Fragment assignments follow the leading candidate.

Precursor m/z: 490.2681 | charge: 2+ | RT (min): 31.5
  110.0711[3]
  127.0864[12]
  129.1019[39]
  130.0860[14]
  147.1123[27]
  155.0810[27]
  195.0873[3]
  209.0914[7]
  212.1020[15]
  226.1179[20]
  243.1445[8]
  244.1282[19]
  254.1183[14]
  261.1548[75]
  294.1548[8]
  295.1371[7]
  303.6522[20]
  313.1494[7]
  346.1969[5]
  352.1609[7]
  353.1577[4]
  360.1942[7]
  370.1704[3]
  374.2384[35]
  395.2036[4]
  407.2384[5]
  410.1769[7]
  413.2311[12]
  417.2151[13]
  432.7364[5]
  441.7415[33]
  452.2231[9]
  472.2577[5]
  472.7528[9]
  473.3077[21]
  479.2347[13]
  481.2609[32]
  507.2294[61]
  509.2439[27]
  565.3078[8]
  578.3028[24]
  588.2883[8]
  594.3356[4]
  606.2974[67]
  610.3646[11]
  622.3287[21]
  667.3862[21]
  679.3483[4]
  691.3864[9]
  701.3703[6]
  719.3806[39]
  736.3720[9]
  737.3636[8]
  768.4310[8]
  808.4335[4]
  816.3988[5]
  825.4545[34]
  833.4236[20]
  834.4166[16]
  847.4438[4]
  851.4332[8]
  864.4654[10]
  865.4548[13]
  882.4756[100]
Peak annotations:
147.1123  y1
261.1548  y2
374.2384  y3
473.3077  y4
610.3646  y5
667.3862  y6
768.4310  y7
825.4545  y8
413.2311  y8^2+
882.4756  y9
441.7415  y9^2+
155.0810  b2
212.1020  b3
313.1494  b4
370.1704  b5
507.2294  b6
254.1183  b6^2+
606.2974  b7
303.6522  b7^2+
719.3806  b8
360.1942  b8^2+
833.4236  b9
417.2151  b9^2+
129.1019  y1-H2O
130.0860  y1-NH3
243.1445  y2-H2O
244.1282  y2-NH3
808.4335  y8-NH3
864.4654  y9-H2O
865.4548  y9-NH3
432.7364  y9-H2O^2+
295.1371  b4-H2O
352.1609  b5-H2O
588.2883  b7-H2O
701.3703  b8-H2O
816.3988  b9-NH3
127.0864  a2
479.2347  a6
578.3028  a7
691.3864  a8
481.2609  precursor-H2O^2+
195.0873  int GH
294.1548  int GHV
353.1577  int GTGH
395.2036  int TGHV
407.2384  int GHVI
110.0711  immonium H
Top candidate: PGGTGHVINK
How sure: almost certain
Precursor error: -3.1 ppm; Bonds covered: 9 of 9; Protein's organism: Homo sapiens; Measured neutral mass: 978.522 Da

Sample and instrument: The sample derives from Homo sapiens. The technique used to fragment the peptides was HCD.